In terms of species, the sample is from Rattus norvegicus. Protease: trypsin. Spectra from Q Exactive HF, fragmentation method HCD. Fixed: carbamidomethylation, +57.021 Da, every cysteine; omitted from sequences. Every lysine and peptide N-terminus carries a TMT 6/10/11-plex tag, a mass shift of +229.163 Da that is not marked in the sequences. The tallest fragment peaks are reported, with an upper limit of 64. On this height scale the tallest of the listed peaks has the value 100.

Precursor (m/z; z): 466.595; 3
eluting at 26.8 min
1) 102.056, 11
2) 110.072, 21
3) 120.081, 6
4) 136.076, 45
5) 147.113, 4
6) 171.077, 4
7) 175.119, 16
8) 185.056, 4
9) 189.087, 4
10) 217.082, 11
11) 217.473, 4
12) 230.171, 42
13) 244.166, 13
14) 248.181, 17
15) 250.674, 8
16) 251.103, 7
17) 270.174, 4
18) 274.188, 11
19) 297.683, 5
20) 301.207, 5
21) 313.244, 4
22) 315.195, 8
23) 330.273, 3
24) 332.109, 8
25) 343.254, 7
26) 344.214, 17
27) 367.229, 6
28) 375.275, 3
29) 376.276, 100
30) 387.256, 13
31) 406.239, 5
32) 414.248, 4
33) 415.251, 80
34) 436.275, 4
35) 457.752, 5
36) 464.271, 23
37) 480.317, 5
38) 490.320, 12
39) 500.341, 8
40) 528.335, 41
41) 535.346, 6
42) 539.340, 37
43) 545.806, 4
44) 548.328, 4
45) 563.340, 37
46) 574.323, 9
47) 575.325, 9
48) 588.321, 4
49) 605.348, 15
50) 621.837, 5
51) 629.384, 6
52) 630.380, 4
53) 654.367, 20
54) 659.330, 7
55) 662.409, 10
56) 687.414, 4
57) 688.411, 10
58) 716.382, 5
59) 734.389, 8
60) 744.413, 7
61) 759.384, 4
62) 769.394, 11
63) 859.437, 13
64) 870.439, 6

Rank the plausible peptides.
NAITDDYK
Estimated confidence: 99%

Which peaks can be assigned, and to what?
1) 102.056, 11 none
2) 110.072, 21 none
3) 120.081, 6 none
4) 136.076, 45 imm Y
5) 147.113, 4 none
6) 171.077, 4 none
7) 175.119, 16 none
8) 185.056, 4 none
9) 189.087, 4 internal-TD-CO
10) 217.082, 11 internal-TD
11) 217.473, 4 none
12) 230.171, 42 whole tag
13) 244.166, 13 none
14) 248.181, 17 none
15) 250.674, 8 none
16) 251.103, 7 none
17) 270.174, 4 y2^2
18) 274.188, 11 none
19) 297.683, 5 none
20) 301.207, 5 none
21) 313.244, 4 none
22) 315.195, 8 none
23) 330.273, 3 none
24) 332.109, 8 internal-TDD
25) 343.254, 7 none
26) 344.214, 17 b1
27) 367.229, 6 none
28) 375.275, 3 none
29) 376.276, 100 y1
30) 387.256, 13 a2
31) 406.239, 5 none
32) 414.248, 4 none
33) 415.251, 80 b2
34) 436.275, 4 none
35) 457.752, 5 none
36) 464.271, 23 none
37) 480.317, 5 none
38) 490.320, 12 none
39) 500.341, 8 a3
40) 528.335, 41 b3
41) 535.346, 6 none
42) 539.340, 37 y2
43) 545.806, 4 none
44) 548.328, 4 none
45) 563.340, 37 none
46) 574.323, 9 none
47) 575.325, 9 none
48) 588.321, 4 none
49) 605.348, 15 none
50) 621.837, 5 none
51) 629.384, 6 b4
52) 630.380, 4 none
53) 654.367, 20 y3
54) 659.330, 7 none
55) 662.409, 10 none
56) 687.414, 4 none
57) 688.411, 10 none
58) 716.382, 5 none
59) 734.389, 8 none
60) 744.413, 7 b5
61) 759.384, 4 none
62) 769.394, 11 y4
63) 859.437, 13 b6
64) 870.439, 6 y5
Probably mixed in: AYVVEDNK/3 at m/z 465.93, with b2 464.27, y2 490.32, b3 563.34, y3 605.35, b4 662.41, y4 734.39